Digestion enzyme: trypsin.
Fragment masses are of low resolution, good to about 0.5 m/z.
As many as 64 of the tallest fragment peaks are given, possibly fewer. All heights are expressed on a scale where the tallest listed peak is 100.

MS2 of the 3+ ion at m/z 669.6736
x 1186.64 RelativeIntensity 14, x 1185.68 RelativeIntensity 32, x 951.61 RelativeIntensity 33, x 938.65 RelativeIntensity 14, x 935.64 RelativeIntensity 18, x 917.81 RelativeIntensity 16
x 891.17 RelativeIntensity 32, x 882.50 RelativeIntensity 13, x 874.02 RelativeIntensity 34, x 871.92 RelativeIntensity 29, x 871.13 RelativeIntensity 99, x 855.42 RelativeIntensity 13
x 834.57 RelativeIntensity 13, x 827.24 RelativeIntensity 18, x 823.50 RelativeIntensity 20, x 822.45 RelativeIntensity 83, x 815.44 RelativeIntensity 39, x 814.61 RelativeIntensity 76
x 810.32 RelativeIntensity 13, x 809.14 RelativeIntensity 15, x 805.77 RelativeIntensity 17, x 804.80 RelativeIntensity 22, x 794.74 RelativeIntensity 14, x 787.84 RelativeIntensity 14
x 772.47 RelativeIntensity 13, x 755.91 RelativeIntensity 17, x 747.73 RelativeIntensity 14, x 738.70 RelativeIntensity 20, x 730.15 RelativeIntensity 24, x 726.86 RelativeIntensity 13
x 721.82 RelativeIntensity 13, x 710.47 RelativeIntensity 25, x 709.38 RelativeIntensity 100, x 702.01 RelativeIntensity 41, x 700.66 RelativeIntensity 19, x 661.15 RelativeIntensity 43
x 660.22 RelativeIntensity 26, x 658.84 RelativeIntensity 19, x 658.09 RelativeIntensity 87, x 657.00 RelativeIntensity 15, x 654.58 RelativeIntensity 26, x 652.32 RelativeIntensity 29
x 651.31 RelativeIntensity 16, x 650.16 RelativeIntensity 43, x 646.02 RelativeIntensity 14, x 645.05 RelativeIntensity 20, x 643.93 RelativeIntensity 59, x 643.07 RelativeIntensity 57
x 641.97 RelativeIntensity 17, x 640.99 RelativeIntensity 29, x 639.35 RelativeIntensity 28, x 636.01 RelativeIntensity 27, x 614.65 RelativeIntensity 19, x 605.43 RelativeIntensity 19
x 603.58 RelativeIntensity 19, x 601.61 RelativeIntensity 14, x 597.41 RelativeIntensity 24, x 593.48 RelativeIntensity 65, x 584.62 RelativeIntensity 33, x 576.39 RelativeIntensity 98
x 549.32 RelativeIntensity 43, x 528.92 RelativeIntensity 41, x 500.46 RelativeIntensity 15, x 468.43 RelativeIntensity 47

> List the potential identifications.
- LLGDTSINNQEIC(+57.02)STITK, near certain

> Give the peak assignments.
b5 at 500.46 | b10^2+ at 528.92 | y5 at 549.32 | b11-18^2+ at 584.62 | b11^2+ at 593.48 | y10^2+ at 597.41 | b12-18^2+ at 640.99 | b12^2+ at 650.16 | y11^2+ at 654.58 | y6 at 709.38 | y6 13C at 710.47 | b13^2+ at 730.15 | b8 at 814.61 | b8 13C at 815.44 | y7 at 822.45 | y7 13C at 823.50 | y16^2+ at 891.17 | y8 at 951.61 | b11 at 1185.68 | b11 13C at 1186.64

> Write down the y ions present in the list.
y5, y6, y7, y8, y10, y11 and y16.

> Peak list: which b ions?
b5, b8, b10, b11, b12 and b13.

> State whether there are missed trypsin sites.
Count: 0.

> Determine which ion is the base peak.
m/z 709.38 is labelled y6, which refers to the last 6 residues (CSTITK), charge 1+.